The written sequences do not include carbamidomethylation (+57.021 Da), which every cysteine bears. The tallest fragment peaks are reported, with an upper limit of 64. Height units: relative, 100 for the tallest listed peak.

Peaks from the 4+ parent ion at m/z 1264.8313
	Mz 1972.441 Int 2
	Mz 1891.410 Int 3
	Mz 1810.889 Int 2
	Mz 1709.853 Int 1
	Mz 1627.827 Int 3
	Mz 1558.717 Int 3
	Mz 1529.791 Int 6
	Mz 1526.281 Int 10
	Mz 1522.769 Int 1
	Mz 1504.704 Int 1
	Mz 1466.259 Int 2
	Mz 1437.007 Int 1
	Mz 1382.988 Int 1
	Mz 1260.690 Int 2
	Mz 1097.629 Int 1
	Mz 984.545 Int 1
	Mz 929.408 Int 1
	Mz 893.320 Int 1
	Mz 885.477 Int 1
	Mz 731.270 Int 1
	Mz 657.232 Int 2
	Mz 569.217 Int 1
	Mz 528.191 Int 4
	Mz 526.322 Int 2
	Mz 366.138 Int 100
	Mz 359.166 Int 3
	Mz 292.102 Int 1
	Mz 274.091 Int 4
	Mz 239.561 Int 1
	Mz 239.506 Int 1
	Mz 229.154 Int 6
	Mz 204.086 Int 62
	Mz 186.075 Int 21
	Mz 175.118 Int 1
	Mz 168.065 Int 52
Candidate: RSDSVILNVLYGPDAPTISPLNTSYR with an N-glycan of about 2206 Da, composition not settled, taking the precursor as the M+2 isotope peak (strong, 90%)
Precursor neutral mass: 5055.296 Da
Assigned peaks: [(175.118, "y1 +R"), (359.166, "b3 +RSD"), (885.477, "b8"), (984.545, "b9 +V"), (1097.629, "b10 +L"), (1260.690, "b11 +Y"), (1529.791, "b14 +GPD"), (168.065, "ox HexNAc-2H2O"), (186.075, "ox HexNAc-H2O"), (204.086, "ox HexNAc"), (274.091, "ox NeuAc-H2O"), (292.102, "ox NeuAc"), (366.138, "ox HexHexNAc"), (528.191, "ox Hex2HexNAc"), (657.232, "ox HexHexNAcNeuAc"), (1526.281, "Y1 2+"), (1627.827, "Y2 2+")]

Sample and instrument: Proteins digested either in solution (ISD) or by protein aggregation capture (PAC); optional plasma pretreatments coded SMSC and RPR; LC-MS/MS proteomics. Protease: trypsin. For these spectra the fragmentation method was HCD.